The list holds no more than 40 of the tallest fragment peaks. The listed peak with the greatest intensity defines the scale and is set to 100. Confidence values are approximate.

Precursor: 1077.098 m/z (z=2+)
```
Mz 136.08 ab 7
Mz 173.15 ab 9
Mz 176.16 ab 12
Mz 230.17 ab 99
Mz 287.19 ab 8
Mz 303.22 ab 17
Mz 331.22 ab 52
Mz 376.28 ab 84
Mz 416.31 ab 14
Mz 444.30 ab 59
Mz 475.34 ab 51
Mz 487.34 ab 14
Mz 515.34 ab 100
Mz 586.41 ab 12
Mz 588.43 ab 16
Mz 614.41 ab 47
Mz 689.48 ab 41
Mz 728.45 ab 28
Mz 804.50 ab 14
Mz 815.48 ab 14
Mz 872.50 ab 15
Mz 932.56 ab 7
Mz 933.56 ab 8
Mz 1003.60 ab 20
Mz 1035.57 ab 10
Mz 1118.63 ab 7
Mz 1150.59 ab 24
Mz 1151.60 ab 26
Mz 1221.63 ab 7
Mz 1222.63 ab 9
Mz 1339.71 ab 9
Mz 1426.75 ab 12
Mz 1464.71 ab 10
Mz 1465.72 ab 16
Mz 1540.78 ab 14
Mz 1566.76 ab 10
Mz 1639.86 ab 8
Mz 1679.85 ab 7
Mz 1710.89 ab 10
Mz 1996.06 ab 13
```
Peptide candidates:
#1 [TMT6plex]-TLAVNSGYDAQDTIVK[TMT6plex] (prob. 0.99)
Modified residues: a TMT 6/10/11-plex tag on the N-terminus and a TMT 6/10/11-plex tag on K16; Elemental formula: C89[13C]8H159N21[15N]2O31; Matched intensity: 88%; Source protein: Chaperonin containing TCP1 subunit 6 (CCT6, Q9VXQ5); Protein's organism: Drosophila melanogaster; Observed mass: 2152.181 Da; Order taken from the database: none
Assigned peaks: 376.28 is y1, 475.34 is y2, 588.43 is y3, 689.48 is y4, 804.50 is y5, 932.56 is y6, 1003.60 is y7, 1118.63 is y8, 331.22 is b1, 444.30 is b2, 515.34 is b3, 614.41 is b4, 728.45 is b5, 815.48 is b6, 872.50 is b7, 1035.57 is b8, 1150.59 is b9, 1221.63 is b10, 1464.71 is b12, 303.22 is a1, 416.31 is a2, 487.34 is a3, 586.41 is a4, 136.08 is imm. Y, 230.17 is cleaved tag, 933.56 is y6 13C, 1151.60 is b9 13C, 1222.63 is b10 13C, 1465.72 is b12 13C

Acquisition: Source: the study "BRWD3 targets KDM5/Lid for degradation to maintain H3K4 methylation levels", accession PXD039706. The biological material was derived from Drosophila melanogaster. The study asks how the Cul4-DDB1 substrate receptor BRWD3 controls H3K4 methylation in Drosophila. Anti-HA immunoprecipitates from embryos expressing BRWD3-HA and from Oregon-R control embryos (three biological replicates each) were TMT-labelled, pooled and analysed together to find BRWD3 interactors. Recorded for this sample: material: embryos; time: 18-24 h after egg laying; extract: anti-HA immunoprecipitation; mixed conditions: BRWD3-HA IP and Oregon-R control IP, 3 replicates each. Cleavage enzyme: trypsin. Recorded with HCD fragmentation (instrument: Orbitrap Fusion).